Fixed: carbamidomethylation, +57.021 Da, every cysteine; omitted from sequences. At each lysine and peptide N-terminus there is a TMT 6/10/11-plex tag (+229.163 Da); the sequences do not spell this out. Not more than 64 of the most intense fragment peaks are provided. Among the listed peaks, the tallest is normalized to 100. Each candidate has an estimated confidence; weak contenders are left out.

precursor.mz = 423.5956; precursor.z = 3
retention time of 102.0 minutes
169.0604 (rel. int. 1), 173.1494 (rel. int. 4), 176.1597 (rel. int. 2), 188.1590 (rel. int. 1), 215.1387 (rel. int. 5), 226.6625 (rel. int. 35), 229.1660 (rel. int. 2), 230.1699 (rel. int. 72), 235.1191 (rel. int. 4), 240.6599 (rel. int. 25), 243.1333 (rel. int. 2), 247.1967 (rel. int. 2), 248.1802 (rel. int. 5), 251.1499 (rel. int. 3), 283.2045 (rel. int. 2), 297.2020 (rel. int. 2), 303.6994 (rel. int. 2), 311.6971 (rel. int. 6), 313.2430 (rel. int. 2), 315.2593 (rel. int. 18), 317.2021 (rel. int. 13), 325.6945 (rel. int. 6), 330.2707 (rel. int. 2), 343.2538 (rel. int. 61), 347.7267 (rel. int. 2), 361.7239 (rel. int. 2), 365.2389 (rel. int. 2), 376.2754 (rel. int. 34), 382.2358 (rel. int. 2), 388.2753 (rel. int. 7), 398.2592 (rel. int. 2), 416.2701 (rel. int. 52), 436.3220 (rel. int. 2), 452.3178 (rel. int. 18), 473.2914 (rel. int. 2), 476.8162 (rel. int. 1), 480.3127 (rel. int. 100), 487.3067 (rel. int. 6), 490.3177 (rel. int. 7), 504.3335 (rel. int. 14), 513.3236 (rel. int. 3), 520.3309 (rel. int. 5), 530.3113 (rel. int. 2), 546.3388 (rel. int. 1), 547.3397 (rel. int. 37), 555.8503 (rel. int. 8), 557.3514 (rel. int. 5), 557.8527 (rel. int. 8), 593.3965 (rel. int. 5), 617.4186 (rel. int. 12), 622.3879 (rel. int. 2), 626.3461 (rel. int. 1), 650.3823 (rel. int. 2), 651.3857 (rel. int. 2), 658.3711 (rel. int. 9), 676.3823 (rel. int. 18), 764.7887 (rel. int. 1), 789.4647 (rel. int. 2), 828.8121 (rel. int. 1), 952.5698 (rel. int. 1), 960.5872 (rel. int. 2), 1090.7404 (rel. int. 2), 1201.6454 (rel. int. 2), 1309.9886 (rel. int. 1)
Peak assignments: 376.28 -> y1, 490.32 -> y2, 547.34 -> y3, 676.38 -> y4, 789.46 -> y5, 343.25 -> b1, 480.31 -> b2, 240.66 -> b2^2, 593.40 -> b3, 297.20 -> b3^2, 361.72 -> b4^2, 473.29 -> y2-NH3, 530.31 -> y3-NH3, 658.37 -> y4-H2O, 315.26 -> a1, 452.32 -> a2, 215.14 -> int LE-CO, 243.13 -> int LE, 251.15 -> int HL, 230.17 -> intact tag
Sequence: LHLEGNK
Estimated confidence: confident, 99%
Formula: C51[13C]8H99N13[15N]2O15; Calculated mass: 1267.7654 Da; Organism: Homo sapiens; Neutral mass: 1267.765 Da; Residues whose order the peaks leave open: none

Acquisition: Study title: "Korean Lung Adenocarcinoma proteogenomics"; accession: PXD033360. Species: Homo sapiens. The sample: material: lung tissue; clinical group: never-smoker lung adenocarcinoma without EGFR or ALK alteration; extract: tryptic peptides, high-pH reversed-phase fraction, global proteome; fraction: 8. Proteins were proteolysed with trypsin. MS/MS on Q Exactive, fragmentation by HCD.